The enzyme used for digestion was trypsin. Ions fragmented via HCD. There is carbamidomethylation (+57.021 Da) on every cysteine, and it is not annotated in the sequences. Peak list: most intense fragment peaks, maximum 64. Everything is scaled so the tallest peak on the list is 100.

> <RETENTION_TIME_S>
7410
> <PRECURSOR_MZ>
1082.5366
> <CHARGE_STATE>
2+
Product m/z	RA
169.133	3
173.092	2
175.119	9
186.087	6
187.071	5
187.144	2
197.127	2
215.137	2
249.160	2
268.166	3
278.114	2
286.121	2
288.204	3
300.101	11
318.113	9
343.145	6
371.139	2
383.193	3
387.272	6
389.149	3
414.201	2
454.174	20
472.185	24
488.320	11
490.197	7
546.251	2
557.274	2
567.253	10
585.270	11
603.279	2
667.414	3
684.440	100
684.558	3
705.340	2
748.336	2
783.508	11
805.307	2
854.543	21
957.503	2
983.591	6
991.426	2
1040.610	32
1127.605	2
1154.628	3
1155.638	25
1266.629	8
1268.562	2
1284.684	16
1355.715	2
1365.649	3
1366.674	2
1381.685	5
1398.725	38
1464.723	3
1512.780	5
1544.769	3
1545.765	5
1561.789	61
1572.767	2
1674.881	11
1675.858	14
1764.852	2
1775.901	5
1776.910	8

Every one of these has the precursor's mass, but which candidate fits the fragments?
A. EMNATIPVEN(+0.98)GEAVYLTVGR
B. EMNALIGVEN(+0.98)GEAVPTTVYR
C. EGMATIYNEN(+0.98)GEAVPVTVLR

Pick C, EGMATIYNEN(+0.98)GEAVPVTVLR.

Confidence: firm
Labelled peaks:
m/z 169.133: internal VP-CO
m/z 173.092: internal AT
m/z 175.119: y(1)
m/z 187.071: b(2)
m/z 187.144: internal TI-CO
m/z 197.127: internal VP
m/z 215.137: internal TI
m/z 268.166: internal AVP
m/z 278.114: internal YN
m/z 288.204: y(2)
m/z 300.101: b(3)-H2O
m/z 318.113: b(3)
m/z 371.139: b(4)-H2O
m/z 387.272: y(3)
m/z 389.149: b(4)
m/z 472.185: b(5)-H2O
m/z 488.320: y(4)
m/z 490.197: b(5)
m/z 585.270: b(6)-H2O
m/z 603.279: b(6)
m/z 667.414: y(6)-NH3
m/z 684.440: y(6)
m/z 748.336: b(7)-H2O
m/z 783.508: y(7)
m/z 854.543: y(8)
m/z 983.591: y(9)
m/z 991.426: b(9)-H2O
m/z 1040.610: y(10)
m/z 1155.638: y(11)
m/z 1284.684: y(12)
m/z 1381.685: y(13)-NH3
m/z 1398.725: y(13)
m/z 1544.769: y(14)-NH3
m/z 1545.765: y(14)-NH3 isotope
m/z 1561.789: y(14)
m/z 1674.881: y(15)